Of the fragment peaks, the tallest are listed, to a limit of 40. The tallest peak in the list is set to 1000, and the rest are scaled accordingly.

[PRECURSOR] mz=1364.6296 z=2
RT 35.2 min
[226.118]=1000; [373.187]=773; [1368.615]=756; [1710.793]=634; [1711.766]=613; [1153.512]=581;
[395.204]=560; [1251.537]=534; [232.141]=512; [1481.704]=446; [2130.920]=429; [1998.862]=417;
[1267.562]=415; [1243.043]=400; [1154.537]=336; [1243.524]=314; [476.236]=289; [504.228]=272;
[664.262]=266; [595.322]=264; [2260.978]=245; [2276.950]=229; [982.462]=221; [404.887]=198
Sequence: IIPQFMC[+57.0215]QGGDITNGNGSGGESIYGR
Confidence: 90%
Formula: C114H178N34O40S2
Observed mass: 2727.245 Da
Peak assignments:
  226.118 int. PQ
  232.141 y2
  373.187 int. PQF
  395.204 y3
  504.228 int. PQFM
  595.322 y5
  664.262 int. PQFMC[+57.0215]
  982.462 y10
  1153.512 y12
  1243.043 y24-NH3++
  1251.537 y24++
  1267.562 y13
  1368.615 y14
  1481.704 y15
  1710.793 y18
  1998.862 y20
  2276.950 y22

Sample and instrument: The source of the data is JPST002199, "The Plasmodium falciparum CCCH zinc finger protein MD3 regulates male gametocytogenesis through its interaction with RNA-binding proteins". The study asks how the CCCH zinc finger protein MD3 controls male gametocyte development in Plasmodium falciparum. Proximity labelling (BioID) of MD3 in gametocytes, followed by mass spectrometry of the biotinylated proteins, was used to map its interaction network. Digestion was done with trypsin. The fragments were produced by HCD.